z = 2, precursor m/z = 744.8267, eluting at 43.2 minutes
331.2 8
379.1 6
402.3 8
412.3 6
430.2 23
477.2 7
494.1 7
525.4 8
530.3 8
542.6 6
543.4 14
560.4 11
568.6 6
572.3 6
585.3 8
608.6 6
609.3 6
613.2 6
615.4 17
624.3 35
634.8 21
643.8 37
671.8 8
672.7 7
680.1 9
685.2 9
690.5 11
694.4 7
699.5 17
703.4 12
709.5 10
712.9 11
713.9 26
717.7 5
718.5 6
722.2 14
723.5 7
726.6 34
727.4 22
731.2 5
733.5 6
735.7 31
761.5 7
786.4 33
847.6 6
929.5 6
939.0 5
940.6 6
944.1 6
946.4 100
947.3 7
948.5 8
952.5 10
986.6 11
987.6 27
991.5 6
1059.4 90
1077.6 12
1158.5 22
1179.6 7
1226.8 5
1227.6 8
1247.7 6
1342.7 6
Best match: TTQVIC(cam)SNC(cam)DYK - 99%
Molecular formula: C60H97N17O23S2 | Monoisotopic mass: 1487.6385 Da | Share of listed intensity explained: 53% | Backbone bonds with an ion: 10 of 11
Marked peaks:
585.3,y4
699.5,y5
786.4,y6
946.4,y7
1059.4,y8
530.3,y8 2+
1158.5,y9
643.8,y10 2+
694.4,y11 2+
331.2,b3
430.2,b4
543.4,b5
703.4,b6
1179.6,b10
1342.7,b11
634.8,y10-H2O 2+
412.3,b4-H2O
525.4,b5-H2O
402.3,a4
685.2,b6-H2O or y11-H2O 2+
735.7,prec-H2O 2+
947.3,y7 isotope

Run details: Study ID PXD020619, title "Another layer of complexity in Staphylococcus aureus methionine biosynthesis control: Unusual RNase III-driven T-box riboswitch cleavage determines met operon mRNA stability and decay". The biological source of the sample is Staphylococcus aureus subsp. aureus str. Newman. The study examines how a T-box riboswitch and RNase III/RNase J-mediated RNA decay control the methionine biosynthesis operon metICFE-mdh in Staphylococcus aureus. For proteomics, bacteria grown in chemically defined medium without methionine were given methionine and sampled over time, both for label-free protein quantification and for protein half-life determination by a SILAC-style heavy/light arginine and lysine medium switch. The peptides come from proteins digested with trypsin. The fragments were produced by CID. Fragment tolerance: 0.5 m/z.